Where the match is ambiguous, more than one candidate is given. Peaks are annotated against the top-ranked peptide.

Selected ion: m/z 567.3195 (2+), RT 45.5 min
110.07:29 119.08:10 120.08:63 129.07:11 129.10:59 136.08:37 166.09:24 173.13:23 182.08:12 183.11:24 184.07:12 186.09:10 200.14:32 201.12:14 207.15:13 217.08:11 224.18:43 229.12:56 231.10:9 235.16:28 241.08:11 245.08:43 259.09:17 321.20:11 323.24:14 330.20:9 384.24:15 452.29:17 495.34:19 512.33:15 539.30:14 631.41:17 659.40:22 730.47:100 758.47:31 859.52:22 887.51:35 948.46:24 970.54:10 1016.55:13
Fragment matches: 730.47 = a6 | 120.08 = imm. F | 229.12 = y2-H2O | 887.51 = b7 | 200.14 = a2 | 758.47 = b6 | 859.52 = a7 | 659.40 = b5 | 631.41 = a5 | 384.24 = b3 | 512.33 = b4 | 1016.55 = b8 | 321.20 = b5-H2O++ | 330.20 = b5++
Leading candidate: NIRKFVEEV, 99%
Cleavages seen: 6 of 8 | From protein: Phosphatidylinositol 3,4,5-trisphosphate-dependent Rac exchanger 2 protein (PREX2, Q70Z35) | Location: 1235-1243 | Neutral mass: 1132.624 Da | Order not fixed by the main ion series: N1-R3

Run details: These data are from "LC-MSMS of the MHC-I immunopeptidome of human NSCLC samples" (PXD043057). Organism(s): Homo sapiens. Which protease was used? None; the peptides were measured undigested. The experiment used orbitrap as its mass spectrometer.